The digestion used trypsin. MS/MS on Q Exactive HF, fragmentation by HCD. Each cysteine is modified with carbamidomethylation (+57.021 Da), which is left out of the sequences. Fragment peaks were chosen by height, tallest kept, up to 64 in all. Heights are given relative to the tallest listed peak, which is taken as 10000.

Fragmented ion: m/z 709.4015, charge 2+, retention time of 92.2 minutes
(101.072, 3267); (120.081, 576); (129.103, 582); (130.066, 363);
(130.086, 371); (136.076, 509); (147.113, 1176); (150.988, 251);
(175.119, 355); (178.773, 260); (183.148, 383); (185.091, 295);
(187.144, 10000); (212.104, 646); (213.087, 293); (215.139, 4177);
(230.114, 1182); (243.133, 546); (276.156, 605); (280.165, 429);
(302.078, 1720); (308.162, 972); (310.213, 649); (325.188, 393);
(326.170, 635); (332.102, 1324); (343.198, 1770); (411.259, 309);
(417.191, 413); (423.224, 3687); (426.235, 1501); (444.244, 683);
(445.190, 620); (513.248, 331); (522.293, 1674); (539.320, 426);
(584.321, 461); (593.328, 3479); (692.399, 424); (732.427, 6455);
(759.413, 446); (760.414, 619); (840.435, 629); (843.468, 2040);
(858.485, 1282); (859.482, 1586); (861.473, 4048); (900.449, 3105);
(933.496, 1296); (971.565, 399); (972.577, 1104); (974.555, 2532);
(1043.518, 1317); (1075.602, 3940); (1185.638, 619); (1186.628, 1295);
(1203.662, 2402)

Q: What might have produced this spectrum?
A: TLQTIEPLVFEK (confident, 99%)

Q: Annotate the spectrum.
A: {"101.072": "immonium Q", "120.081": "immonium F", "129.103": "y1-H2O", "130.086": "y1-NH3", "147.113": "y1", "187.144": "a2", "212.104": "int. QT-H2O", "215.139": "b2", "230.114": "int. QT", "243.133": "int. IE", "276.156": "y2", "310.213": "int. PLV", "325.188": "b3-H2O", "326.170": "b3-NH3", "343.198": "b3", "423.224": "y3", "426.235": "b4-H2O", "444.244": "b4", "522.293": "y4", "539.320": "b5-H2O", "593.328": "y10-H2O 2+", "732.427": "y6", "843.468": "y7-H2O", "861.473": "y7", "974.555": "y8", "1075.602": "y9", "1186.628": "y10-NH3", "1203.662": "y10"}

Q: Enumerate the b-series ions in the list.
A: b2, b3 and b4.

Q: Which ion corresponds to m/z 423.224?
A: Peak at m/z 423.224, assigned y3: the last 3 residues (FEK), charge 1+.

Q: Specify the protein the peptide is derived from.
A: Histidine phosphatase (BSQ49_10835, A0A3S6QRA2, Liquorilactobacillus hordei), residues 59 to 70.

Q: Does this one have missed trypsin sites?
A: Zero.